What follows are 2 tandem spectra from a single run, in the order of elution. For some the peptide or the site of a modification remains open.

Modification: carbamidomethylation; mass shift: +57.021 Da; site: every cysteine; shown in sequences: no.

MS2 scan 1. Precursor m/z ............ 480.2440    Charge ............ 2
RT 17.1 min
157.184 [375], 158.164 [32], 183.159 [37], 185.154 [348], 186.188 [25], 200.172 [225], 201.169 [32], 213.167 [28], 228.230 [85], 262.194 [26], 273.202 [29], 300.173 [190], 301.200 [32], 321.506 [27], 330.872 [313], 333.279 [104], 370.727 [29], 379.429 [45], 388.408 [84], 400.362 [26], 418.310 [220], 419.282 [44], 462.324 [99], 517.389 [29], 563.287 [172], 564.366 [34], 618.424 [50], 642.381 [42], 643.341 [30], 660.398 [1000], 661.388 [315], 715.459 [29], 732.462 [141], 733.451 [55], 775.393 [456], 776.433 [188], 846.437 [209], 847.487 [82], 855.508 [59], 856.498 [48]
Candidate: LADPTEASR (confidence 60%) or none of these (confidence 40%)
Fragment ions: y5 (563.287)

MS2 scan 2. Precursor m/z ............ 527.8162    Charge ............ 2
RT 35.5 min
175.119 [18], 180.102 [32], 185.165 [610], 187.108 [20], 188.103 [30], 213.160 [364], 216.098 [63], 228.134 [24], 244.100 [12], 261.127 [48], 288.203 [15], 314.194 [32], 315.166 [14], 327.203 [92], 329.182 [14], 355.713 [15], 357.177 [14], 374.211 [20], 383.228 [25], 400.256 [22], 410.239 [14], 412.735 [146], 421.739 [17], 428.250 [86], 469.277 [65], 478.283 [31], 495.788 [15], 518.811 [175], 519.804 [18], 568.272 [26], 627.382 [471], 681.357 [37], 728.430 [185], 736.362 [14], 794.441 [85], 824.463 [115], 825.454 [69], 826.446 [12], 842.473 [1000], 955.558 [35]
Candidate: VINTPEILR (confidence 99%)
Modifications: none
Molecular formula: C47H83N13O14
Fragment ions: y7 (842.473), a2 (185.165), y5 (627.382), b2 (213.160), y6 (728.430), parent-H2O++ (518.811), y7-H2O++ (412.735), y7-H2O (824.463), b3 (327.203), b4 (428.250), y7-NH3 (825.454), y8-H2O++ (469.277), int. NT (216.098), y8 (955.558), y5++ (314.194), y8++ (478.283), int. NT-CO (188.103), int. IN (228.134), a4 (400.256), y1 (175.119), y7++ (421.739), y6-H2O++ (355.713), y2 (288.203), b4-H2O (410.239), int. INT (329.182)

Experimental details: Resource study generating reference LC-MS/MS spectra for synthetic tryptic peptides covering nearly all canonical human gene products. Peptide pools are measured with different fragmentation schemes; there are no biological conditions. Sample conditions: run type: standard. These are HCD spectra. Sample: chemically synthesised peptides.